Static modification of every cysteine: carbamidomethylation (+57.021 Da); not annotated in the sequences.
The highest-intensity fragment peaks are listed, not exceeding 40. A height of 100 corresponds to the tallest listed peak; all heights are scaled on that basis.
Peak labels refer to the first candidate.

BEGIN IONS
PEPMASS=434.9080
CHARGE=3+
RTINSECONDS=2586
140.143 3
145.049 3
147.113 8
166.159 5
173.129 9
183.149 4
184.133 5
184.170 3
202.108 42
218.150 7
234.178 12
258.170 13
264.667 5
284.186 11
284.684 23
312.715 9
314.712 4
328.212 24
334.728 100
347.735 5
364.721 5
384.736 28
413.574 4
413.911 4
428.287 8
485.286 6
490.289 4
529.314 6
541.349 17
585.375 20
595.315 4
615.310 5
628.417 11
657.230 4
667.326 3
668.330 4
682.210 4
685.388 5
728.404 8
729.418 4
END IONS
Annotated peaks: y1 = 147.11 | y2 = 218.15 | precursor-CH4SO+++ = 413.57 | precursor-CH4SO+++ isotope = 413.91 | y4 = 428.29 | y10++ = 595.32 | b5 = 615.31
Best candidate: IDRETLM(+15.99)PIAK
Assignment confidence: very likely, 90%
Modifications: oxidation on M7
Chemical formula: C56H99N15O18S
Precursor error: +0.6 ppm
Protein: UTP--glucose-1-phosphate uridylyltransferase (RvY_10163-1, A0A1D1VBW1)

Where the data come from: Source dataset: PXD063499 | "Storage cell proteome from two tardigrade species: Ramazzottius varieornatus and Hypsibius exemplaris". Species in the dataset: Ramazzottius varieornatus and Hypsibius exemplaris. The sample: material: storage cells; treatment: starved 48 h. Proteins were subjected to digestion with trypsin. Tandem mass spectra were obtained on Orbitrap Exploris 480 by means of HCD fragmentation.